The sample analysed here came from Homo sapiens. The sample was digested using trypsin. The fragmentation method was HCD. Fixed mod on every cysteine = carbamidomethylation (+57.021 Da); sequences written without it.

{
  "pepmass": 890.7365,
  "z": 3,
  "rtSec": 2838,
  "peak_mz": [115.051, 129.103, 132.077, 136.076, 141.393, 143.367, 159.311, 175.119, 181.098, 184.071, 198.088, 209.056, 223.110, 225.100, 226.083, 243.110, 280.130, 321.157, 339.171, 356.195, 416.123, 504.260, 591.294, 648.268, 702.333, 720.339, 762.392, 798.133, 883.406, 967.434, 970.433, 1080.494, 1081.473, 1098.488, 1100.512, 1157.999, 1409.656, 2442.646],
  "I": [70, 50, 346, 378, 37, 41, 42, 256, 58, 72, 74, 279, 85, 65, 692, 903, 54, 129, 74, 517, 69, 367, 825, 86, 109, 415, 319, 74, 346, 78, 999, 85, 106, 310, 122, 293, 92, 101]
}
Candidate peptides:
- NQLYSRPGYENSYQSYQ[Deamidated]SPTMR 99%
Modified residues: deamidation on Q17
Precursor error: +2.3 ppm
Intensity explained: 81%
Bond coverage: 11 of 21
Taxon: Homo sapiens
Neutral mass: 2669.188 Da
Order not fixed by the main ion series: N1-Q2, Y4-R6, P7-S12, P19-M21
Matched peaks:
ion	m/z
y8	970.433
b2	243.110
y5	591.294
b2-NH3	226.083
b3	356.195
y6	720.339
immonium Y	136.076
y4	504.260
y7	883.406
b6	762.392
y9	1098.488
y19++	1157.999
y1	175.119
y6-H2O	702.333
y9-NH3	1081.473
b12	1409.656
internal PGYENS	648.268
y9-H2O	1080.494
b16-NH3++	967.434
b3-NH3	339.171
b2-H2O	225.100